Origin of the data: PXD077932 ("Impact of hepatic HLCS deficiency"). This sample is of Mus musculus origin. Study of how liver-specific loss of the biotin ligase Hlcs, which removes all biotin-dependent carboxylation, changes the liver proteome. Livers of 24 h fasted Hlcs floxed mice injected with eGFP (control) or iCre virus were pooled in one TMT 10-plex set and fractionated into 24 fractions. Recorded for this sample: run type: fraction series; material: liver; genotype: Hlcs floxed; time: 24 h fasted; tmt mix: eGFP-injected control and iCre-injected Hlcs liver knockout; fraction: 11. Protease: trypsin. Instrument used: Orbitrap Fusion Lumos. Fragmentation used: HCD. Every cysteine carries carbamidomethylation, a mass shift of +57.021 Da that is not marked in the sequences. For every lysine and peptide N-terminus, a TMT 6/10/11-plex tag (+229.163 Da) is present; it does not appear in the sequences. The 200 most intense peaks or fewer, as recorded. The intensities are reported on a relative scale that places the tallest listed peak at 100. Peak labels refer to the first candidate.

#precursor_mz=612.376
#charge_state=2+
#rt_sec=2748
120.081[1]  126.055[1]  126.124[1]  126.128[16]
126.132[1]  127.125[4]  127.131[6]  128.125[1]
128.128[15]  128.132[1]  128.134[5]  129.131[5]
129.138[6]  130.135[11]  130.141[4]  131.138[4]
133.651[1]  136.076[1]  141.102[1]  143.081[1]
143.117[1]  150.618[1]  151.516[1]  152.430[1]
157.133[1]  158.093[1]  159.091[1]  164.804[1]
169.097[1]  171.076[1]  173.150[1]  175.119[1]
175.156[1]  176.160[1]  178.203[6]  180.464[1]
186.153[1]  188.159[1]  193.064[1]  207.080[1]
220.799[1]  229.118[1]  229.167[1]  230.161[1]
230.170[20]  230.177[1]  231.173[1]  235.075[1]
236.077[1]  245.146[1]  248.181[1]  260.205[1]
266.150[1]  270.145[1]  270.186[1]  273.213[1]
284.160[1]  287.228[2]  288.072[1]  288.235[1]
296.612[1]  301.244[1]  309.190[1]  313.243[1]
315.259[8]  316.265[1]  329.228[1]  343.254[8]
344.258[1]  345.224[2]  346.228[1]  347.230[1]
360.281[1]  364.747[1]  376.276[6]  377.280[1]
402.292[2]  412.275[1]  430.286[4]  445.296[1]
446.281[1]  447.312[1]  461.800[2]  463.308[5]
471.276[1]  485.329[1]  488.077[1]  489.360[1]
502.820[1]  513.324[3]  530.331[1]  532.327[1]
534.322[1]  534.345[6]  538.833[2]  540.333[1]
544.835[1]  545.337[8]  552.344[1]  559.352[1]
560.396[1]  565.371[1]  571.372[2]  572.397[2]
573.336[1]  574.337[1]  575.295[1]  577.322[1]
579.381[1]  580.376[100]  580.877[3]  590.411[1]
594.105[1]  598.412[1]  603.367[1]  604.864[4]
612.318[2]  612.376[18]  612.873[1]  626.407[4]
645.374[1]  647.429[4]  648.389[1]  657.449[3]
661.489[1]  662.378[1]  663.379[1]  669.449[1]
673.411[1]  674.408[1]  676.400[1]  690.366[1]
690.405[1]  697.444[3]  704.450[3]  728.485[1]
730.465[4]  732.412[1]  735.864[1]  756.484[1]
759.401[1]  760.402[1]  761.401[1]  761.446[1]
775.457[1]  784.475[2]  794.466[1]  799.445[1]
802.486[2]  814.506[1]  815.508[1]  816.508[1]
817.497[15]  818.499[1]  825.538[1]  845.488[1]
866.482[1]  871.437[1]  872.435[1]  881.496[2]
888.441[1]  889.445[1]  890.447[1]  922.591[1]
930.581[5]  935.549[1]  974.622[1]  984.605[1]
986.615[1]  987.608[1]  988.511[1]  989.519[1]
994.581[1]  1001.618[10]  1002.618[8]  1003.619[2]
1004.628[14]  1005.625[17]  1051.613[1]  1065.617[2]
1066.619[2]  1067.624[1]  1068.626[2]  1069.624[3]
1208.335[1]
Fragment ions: 126.124 = reporter ion, 126.128 = reporter ion, 126.132 = reporter ion, 127.125 = reporter ion, 127.131 = reporter ion, 128.125 = reporter ion, 128.128 = reporter ion, 128.132 = reporter ion, 128.134 = reporter ion, 129.131 = reporter ion, 129.138 = reporter ion, 130.135 = reporter ion, 130.141 = reporter ion, 131.138 = reporter ion, 230.170 = tag ion, 231.173 = tag ion 13C, 315.259 = a1, 316.265 = a1 13C, 343.254 = b1, 344.258 = b1 13C, 376.276 = y1, 377.280 = y1 13C, 402.292 = a2, 412.275 = b2-H2O, 430.286 = b2, 445.296 = y2-H2O, 446.281 = y2-NH3, 463.308 = y2, 513.324 = b3-CH4SO, 534.345 = y3, 577.322 = b3, 580.376 = prec-CH4SO 2+, 580.877 = prec-CH4SO 2+ 13C, 603.367 = prec-H2O 2+, 612.376 = prec 2+, 612.873 = prec 2+ 13C, 626.407 = b4-CH4SO, 647.429 = y4, 690.405 = b4, 697.444 = b5-CH4SO, 730.465 = y5-CH4SO, 761.446 = b5, 784.475 = b6-CH4SO, 794.466 = y5, 817.497 = y6-CH4SO, 818.499 = y6-CH4SO 13C, 881.496 = y6
Rank 1: ISM(ox)LASK, high
Elemental formula: C48[13C]8H100N10[15N]2O15S
Calculated mass: 1222.7361 Da
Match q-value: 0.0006
Protein match: Sorbitol dehydrogenase (Sord, Q64442)
Order not shown by the fragments: none